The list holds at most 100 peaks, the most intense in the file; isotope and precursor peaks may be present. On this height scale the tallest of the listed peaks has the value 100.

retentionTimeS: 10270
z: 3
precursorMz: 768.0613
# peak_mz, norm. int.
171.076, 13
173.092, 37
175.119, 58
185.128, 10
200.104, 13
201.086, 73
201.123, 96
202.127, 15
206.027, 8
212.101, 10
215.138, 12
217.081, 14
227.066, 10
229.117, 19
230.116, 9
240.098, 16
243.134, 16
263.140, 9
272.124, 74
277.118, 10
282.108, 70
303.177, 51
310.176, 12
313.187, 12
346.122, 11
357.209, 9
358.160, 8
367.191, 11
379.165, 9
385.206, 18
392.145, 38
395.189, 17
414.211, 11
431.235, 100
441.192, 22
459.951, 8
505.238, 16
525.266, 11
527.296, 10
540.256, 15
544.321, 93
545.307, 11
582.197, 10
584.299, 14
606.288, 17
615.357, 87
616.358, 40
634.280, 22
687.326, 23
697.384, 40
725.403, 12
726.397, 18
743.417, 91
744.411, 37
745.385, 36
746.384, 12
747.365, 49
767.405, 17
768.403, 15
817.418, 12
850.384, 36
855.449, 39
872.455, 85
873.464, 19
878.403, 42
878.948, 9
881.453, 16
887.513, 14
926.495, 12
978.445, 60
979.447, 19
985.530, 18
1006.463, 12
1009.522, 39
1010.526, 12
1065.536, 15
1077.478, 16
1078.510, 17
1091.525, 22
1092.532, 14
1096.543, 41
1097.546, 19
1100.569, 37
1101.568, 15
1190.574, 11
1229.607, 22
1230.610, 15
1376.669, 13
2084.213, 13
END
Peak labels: 431.235: y3, 201.123: internal IS, 544.321: y4, 743.417: y6, 615.357: y5, 872.455: y7, 272.124: b3, 201.086: b2, 175.119: y1, 303.177: y2, 616.358: y5 iso1, 697.384: b7, 855.449: b9, 392.145: internal FED, 1100.569: y9, 173.092: a2, 1229.607: y10, 229.117: internal DL, 873.464: y7 iso1, 985.530: y8, 726.397: y6-NH3, 385.206: b4, 243.134: internal LE, 202.127: internal IS iso1, 1101.568: y9 iso1, 1230.610: y10 iso1, 584.299: b6, 200.104: internal AQ, 1376.669: y11, 313.187: internal LAQ, 926.495: b10, 215.138: internal LE-CO, 414.211: y3-NH3, 367.191: b4-H2O, 527.296: y4-NH3, 277.118: internal FE, 185.128: internal AL, 358.160: internal EDL
Possible identities:
  AEALAQISAAFEDLEQALQQR - 0.99
Modifications: none | Chemical formula: C99H160N28O35 | Precursor mass error: +0.9 ppm | Bond coverage: 17 of 20 | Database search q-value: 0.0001 | Species: Mus musculus | Order not fixed by the main ion series: A1-E2, A5-Q6, S8-A9

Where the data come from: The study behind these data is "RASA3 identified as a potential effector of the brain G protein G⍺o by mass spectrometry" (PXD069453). Derived from Mus musculus. Sample details: material: whole brain lysate immunoprecipitate; treatment: control IgG IP; extract: gel plug in-gel tryptic digest. The protein sample was treated with trypsin for digestion. Acquisition: HCD on Q Exactive Plus.